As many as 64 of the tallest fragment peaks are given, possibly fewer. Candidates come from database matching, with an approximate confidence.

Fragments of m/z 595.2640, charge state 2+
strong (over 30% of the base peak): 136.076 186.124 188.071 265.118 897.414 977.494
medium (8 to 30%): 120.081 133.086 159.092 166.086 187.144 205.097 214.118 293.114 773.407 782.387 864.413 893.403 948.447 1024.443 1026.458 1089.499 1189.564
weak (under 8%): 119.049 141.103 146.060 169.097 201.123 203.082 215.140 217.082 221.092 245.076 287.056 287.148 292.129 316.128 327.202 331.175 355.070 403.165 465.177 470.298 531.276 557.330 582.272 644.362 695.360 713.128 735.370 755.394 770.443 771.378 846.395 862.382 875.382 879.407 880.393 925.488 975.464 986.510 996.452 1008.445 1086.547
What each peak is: y7 at 897.414, imm(Y) at 136.076, a2 at 265.118, y8 at 1026.458, y6 at 782.387, imm(F) at 120.081, b8 at 1024.443, b7 at 893.403, y1 at 166.086, b2 at 293.114, y8-H2O at 1008.445, int(ED-CO) at 217.082, y4 at 582.272, int(SL) at 201.123, y7-NH3 at 880.393, y5 at 695.360, int(ED) at 245.076, a8 at 996.452, y7-H2O at 879.407
Call: YEDSLREMF (99%)
Chemical formula: C52H76N12O18S
Calculated mass: 1188.5121 Da
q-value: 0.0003
Protein match: Paired amphipathic helix protein Sin3a (SIN3A, Q96ST3)
Observed mass: 1188.513 Da
Order not shown by the fragments: R6-E7

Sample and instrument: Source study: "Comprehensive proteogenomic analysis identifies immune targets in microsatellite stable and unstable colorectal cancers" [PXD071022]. The sample was taken from Homo sapiens. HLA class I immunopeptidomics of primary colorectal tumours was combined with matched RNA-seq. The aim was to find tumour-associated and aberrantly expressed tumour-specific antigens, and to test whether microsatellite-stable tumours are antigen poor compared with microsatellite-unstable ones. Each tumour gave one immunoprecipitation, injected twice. Peptides analyzed as is, no protease digest. The experiment used Orbitrap Ascend as its mass spectrometer.